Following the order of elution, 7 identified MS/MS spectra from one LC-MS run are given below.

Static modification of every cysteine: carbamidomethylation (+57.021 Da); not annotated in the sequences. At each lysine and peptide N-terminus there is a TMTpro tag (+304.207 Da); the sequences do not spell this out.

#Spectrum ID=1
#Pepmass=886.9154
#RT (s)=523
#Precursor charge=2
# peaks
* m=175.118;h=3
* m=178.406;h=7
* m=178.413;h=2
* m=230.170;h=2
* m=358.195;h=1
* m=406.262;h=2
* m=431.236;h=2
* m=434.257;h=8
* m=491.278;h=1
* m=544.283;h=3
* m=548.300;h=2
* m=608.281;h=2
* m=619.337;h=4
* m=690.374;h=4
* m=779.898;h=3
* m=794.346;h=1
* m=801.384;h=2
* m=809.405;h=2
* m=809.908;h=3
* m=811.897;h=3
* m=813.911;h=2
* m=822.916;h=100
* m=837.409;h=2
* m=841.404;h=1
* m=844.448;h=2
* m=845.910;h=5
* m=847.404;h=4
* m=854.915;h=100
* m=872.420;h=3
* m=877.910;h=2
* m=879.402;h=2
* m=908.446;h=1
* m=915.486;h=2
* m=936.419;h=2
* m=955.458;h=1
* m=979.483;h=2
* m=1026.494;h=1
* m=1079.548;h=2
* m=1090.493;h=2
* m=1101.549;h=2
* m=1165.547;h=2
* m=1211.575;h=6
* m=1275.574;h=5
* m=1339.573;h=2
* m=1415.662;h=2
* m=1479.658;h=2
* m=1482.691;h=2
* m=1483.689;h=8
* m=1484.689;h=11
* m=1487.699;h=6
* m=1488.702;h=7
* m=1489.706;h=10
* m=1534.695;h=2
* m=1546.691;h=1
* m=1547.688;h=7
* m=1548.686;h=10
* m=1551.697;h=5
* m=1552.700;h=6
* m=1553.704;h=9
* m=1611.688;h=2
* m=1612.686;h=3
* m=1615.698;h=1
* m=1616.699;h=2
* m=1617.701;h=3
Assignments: y1 at 175.118, a1 at 406.262, b1 at 434.257, b2 at 491.278, y5-CH4SO at 544.283, b3 at 548.300, y5 at 608.281, b4 at 619.337, b5 at 690.374, y7 at 794.346, y8-CH4SO at 801.384, b6 at 837.409, b7-CH4SO at 844.448, precursor-CH4SO++ at 854.915, y9-CH4SO at 872.420, precursor-H2O++ at 877.910, b7 at 908.446, b8-CH4SO at 915.486, y9 at 936.419, b8 at 979.483, y11-CH4SO at 1090.493, b10-CH4SO at 1101.549, b10 at 1165.547, y14-CH4SO at 1275.574, y14 at 1339.573
Top candidate: EGGAAM(ox)AAGESM(ox)AQR 90%
Backbone bonds with an ion: 10 of 14 | Precursor neutral mass: 1771.816 Da

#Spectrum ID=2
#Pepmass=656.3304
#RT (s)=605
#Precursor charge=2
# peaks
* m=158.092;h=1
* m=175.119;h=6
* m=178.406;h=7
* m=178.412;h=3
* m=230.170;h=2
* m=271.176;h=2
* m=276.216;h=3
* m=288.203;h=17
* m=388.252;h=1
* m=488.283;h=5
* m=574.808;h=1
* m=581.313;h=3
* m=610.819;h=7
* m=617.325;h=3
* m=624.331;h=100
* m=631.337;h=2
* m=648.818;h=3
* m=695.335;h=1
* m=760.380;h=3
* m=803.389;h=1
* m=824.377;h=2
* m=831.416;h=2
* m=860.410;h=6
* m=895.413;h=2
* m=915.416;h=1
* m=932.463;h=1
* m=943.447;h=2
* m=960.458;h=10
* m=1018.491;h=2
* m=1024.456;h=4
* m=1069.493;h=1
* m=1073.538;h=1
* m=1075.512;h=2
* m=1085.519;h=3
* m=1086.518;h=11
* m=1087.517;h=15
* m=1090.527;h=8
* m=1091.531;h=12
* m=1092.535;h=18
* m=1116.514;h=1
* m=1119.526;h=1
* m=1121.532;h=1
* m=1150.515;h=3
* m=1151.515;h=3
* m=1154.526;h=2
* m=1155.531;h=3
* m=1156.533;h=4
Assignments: y1-NH3 at 158.092, y1 at 175.119, y2-NH3 at 271.176, y2 at 288.203, y4 at 488.283, y5 at 617.325, precursor-CH4SO++ at 624.331, b4-CH4SO at 631.337, b4 at 695.335, b5-CH4SO at 760.380, y7 at 803.389, b5 at 824.377, b6-CH4SO at 831.416, y8 at 860.410, b6 at 895.413, b7-CH4SO at 960.458, b7 at 1024.456, b8-CH4SO at 1073.538, b8-H2O at 1119.526
Top candidate: M(ox)GGEEAEIR 99%
Backbone bonds with an ion: 7 of 8 | Precursor neutral mass: 1310.646 Da

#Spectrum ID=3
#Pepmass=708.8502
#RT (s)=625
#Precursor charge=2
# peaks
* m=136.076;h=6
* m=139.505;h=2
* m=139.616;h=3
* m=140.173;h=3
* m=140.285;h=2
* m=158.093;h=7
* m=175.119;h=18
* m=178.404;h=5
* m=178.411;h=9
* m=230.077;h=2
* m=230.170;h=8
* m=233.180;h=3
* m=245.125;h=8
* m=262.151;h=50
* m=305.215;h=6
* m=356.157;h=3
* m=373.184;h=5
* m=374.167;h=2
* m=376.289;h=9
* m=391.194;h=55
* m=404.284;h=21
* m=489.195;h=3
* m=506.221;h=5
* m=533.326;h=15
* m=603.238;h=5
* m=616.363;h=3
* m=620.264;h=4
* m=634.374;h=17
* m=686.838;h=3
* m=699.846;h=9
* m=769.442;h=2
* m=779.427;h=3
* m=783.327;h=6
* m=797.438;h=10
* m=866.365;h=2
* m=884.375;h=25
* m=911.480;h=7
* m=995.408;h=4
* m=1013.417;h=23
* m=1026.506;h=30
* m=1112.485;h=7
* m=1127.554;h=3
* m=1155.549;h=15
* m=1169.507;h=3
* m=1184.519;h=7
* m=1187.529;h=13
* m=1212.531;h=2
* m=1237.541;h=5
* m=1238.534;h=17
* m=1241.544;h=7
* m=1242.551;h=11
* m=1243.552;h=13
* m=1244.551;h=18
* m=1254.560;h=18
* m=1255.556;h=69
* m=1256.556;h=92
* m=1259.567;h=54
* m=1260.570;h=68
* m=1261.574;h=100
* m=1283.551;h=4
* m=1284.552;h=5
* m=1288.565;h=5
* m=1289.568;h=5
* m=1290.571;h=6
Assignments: immonium Y at 136.076, y1-NH3 at 158.093, y1 at 175.119, y2-NH3 at 245.125, y2 at 262.151, tag ion at 305.215, y3-H2O at 373.184, y3-NH3 at 374.167, a1 at 376.289, y3 at 391.194, b1 at 404.284, y4-NH3 at 489.195, y4 at 506.221, b2 at 533.326, y5-NH3 at 603.238, b3-H2O at 616.363, y5 at 620.264, b3 at 634.374, precursor-H2O++ at 699.846, a4 at 769.442, b4-H2O at 779.427, y6 at 783.327, b4 at 797.438, y7-H2O at 866.365, y7 at 884.375, b5 at 911.480, y8-H2O at 995.408, y8 at 1013.417, b6 at 1026.506, a7 at 1127.554, b7 at 1155.549
Top candidate: VETYNDESR 99%
Backbone bonds with an ion: 8 of 8 | Precursor neutral mass: 1415.686 Da

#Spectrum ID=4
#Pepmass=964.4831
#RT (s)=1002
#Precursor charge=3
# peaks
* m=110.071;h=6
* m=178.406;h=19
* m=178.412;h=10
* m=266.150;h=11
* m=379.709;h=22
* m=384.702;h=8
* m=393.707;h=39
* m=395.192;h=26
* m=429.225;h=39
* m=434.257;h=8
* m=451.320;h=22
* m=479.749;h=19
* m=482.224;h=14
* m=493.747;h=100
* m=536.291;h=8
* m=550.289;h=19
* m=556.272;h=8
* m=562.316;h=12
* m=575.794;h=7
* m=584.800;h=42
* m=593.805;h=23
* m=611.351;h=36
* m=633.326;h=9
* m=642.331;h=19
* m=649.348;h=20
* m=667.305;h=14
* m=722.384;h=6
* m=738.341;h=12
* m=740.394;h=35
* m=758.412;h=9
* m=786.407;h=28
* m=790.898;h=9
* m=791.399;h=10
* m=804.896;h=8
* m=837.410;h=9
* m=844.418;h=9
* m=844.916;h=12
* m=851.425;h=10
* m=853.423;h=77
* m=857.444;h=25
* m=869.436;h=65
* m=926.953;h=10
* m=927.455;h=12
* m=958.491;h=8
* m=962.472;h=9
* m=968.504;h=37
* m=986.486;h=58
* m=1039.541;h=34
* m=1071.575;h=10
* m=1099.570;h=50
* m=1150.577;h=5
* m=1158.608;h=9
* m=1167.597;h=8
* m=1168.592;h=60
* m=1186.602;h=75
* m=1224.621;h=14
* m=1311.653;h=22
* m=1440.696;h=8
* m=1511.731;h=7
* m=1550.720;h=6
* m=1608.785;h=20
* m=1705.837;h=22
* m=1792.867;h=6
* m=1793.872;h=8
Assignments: immonium H at 110.071, internal PPA at 266.150, b4-H2O++ at 384.702, b4++ at 393.707, internal PPAE at 395.192, b5++ at 429.225, b1 at 434.257, y1 at 451.320, internal PPAES at 482.224, b6++ at 493.747, b7++ at 550.289, b2 at 562.316, y7-NH3++ at 575.794, b8-H2O++ at 584.800, b8++ at 593.805, y2 at 611.351, b9-H2O++ at 633.326, b9++ at 642.331, b3 at 649.348, y3-H2O at 722.384, y3 at 740.394, a4 at 758.412, b4 at 786.407, b12++ at 790.898, b12++ isotope at 791.399, y12++ at 804.896, y13-H2O++ at 844.418, y13-NH3++ at 844.916, y4-H2O at 851.425, y13++ at 853.423, b5 at 857.444, y4 at 869.436, b15++ at 926.953, b15++ isotope at 927.455, a6 at 958.491, b16++ at 962.472, y5 at 968.504, b6 at 986.486, y6 at 1039.541, a7 at 1071.575, b7 at 1099.570, y7-NH3 at 1150.577, a8 at 1158.608, y7 at 1167.597, b8-H2O at 1168.592, b8 at 1186.602, y8 at 1224.621, y9 at 1311.653, y10 at 1440.696, y11 at 1511.731, y12 at 1608.785, y13 at 1705.837, y14 at 1792.867, y14 isotope at 1793.872
Top candidate: EQSHAEISPPAESGQAVEECK 99%
Backbone bonds with an ion: 20 of 20 | Precursor neutral mass: 2890.427 Da

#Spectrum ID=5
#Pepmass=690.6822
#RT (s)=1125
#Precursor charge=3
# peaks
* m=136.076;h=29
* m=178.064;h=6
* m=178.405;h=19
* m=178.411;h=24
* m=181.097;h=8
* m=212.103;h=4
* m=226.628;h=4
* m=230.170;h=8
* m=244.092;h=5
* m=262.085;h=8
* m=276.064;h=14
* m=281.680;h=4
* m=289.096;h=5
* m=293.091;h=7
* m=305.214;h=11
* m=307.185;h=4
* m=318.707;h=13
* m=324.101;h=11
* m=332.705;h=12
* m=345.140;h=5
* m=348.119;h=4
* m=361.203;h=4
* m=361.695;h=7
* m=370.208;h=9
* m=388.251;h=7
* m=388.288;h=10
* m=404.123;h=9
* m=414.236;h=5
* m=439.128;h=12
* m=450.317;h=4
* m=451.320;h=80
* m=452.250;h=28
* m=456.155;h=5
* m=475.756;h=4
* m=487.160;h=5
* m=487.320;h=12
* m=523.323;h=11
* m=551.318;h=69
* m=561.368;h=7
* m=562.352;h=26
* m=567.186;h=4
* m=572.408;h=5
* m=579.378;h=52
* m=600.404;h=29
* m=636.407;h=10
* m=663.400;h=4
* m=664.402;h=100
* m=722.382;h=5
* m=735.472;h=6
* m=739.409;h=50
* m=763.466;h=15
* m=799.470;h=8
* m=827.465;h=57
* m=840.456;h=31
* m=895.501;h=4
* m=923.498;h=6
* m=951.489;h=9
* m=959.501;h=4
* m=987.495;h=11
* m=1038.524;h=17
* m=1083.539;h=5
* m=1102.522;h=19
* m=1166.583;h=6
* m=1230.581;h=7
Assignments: immonium Y at 136.076, internal DQ at 244.092, internal TC at 262.085, internal CD at 276.064, y2-NH3++ at 281.680, internal CQ at 289.096, tag ion at 305.214, internal YC at 324.101, internal DQT at 345.140, y3-NH3++ at 361.695, y3++ at 370.208, internal CDQ at 404.123, internal YCD at 439.128, y1 at 451.320, b1 at 452.250, y5-H2O++ at 475.756, b2-CH4SO at 487.320, a2 at 523.323, b2 at 551.318, y2-H2O at 561.368, y2-NH3 at 562.352, internal YCDQ at 567.186, y2 at 579.378, b3-CH4SO at 600.404, a3 at 636.407, b3 at 664.402, y3-NH3 at 722.382, y3 at 739.409, b4-CH4SO at 763.466, a4 at 799.470, b4 at 827.465, y4 at 840.456, b5-CH4SO at 923.498, y5-NH3 at 951.489, a5 at 959.501, b5 at 987.495, b6-CH4SO at 1038.524, y6 at 1083.539, b6 at 1102.522, b7-CH4SO at 1166.583, b7 at 1230.581
Top candidate: M(ox)VIYCDQTCQK 99%
Backbone bonds with an ion: 10 of 10 | Precursor neutral mass: 2069.025 Da

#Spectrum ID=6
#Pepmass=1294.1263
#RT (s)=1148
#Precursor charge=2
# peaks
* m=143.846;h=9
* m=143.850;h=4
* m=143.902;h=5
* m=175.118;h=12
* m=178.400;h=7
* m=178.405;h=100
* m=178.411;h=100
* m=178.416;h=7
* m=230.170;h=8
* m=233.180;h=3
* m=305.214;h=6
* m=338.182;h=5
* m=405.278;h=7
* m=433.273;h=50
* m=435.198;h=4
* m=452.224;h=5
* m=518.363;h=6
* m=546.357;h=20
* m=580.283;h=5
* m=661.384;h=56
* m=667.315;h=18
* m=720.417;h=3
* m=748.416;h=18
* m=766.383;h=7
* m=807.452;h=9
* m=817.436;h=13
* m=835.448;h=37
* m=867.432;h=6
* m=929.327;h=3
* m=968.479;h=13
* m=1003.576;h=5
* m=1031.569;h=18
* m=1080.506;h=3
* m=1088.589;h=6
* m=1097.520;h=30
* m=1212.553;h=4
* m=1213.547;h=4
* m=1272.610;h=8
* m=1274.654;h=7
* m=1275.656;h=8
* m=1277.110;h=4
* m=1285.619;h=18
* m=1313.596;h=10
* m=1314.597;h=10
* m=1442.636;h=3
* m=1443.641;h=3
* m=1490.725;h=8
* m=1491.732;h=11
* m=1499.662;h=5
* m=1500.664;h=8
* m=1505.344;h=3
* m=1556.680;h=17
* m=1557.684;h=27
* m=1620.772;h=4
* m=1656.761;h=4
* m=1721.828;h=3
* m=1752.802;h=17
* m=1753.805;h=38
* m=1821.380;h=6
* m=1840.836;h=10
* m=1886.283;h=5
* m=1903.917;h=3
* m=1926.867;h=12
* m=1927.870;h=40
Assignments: y1 at 175.118, tag ion at 305.214, y2 at 338.182, a1 at 405.278, b1 at 433.273, y3-NH3 at 435.198, y3 at 452.224, a2 at 518.363, b2 at 546.357, y4 at 580.283, b3 at 661.384, y5 at 667.315, a4 at 720.417, b4 at 748.416, y6 at 766.383, a5 at 807.452, b5-H2O at 817.436, b5 at 835.448, y7 at 867.432, y8 at 968.479, a7 at 1003.576, b7 at 1031.569, b8 at 1088.589, y9 at 1097.520, y10 at 1212.553, y10 isotope at 1213.547, b10 at 1274.654, b10 isotope at 1275.656, precursor-NH3++ at 1285.619, y11 at 1313.596, y11 isotope at 1314.597, y12 at 1442.636, y12 isotope at 1443.641, b12 at 1490.725, b12 isotope at 1491.732, y13 at 1499.662, y13 isotope at 1500.664, y14 at 1556.680, y14 isotope at 1557.684, y16 at 1752.802, b16-NH3 at 1903.917, y18 at 1926.867
Top candidate: QIDSSPVGGETDETTVSQNYR 99%
Backbone bonds with an ion: 19 of 20 | Precursor neutral mass: 2586.238 Da

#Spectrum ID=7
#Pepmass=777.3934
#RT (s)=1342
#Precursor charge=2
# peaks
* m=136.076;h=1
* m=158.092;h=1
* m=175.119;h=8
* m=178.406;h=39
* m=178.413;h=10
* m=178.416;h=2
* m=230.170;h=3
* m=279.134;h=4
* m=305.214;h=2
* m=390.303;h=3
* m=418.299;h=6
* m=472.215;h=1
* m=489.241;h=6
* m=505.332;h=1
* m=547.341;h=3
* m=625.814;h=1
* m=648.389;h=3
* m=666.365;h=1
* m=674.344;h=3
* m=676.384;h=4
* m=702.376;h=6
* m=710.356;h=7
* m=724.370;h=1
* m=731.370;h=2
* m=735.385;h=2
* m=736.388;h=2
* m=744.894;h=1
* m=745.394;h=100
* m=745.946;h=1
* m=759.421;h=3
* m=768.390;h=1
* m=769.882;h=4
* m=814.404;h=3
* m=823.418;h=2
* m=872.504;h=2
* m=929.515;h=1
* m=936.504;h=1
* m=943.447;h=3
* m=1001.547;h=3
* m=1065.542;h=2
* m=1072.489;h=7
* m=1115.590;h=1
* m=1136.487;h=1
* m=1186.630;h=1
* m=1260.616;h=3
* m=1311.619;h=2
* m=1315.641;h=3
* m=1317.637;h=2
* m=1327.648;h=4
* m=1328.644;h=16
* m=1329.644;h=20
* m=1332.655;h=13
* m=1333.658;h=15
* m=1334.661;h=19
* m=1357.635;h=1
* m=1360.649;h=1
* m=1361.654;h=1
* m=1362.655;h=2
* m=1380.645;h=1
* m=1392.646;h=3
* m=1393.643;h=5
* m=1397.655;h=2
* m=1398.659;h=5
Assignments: y1-NH3 at 158.092, y1 at 175.119, tag ion at 305.214, a1 at 390.303, b1 at 418.299, y4-NH3 at 472.215, y4 at 489.241, b2 at 547.341, a3 at 648.389, b3 at 676.384, y6 at 731.370, precursor-CH4SO++ at 745.394, b4-CH4SO at 759.421, precursor-H2O++ at 768.390, y7-CH4SO at 814.404, b4 at 823.418, b5-CH4SO at 872.504, b5 at 936.504, y8-CH4SO at 943.447, b6-CH4SO at 1001.547, b6 at 1065.542, y9-CH4SO at 1072.489, b7-CH4SO at 1115.590, y9 at 1136.487, b8-CH4SO at 1186.630, b9-H2O at 1361.654
Top candidate: IEEM(ox)LENAER 90%
Backbone bonds with an ion: 7 of 9 | Precursor neutral mass: 1552.772 Da

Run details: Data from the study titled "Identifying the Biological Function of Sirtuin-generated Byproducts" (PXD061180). In terms of species, the sample is from Homo sapiens. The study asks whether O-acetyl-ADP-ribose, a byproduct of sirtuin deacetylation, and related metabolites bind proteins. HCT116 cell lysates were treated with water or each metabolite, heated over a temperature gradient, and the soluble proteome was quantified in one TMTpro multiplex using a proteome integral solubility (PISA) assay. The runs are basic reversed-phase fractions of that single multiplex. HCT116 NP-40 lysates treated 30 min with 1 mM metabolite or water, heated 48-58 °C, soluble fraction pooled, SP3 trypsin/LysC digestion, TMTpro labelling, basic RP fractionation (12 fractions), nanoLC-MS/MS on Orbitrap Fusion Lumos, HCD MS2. Digestion was done with trypsin. Spectra from Orbitrap Fusion Lumos, fragmentation method HCD.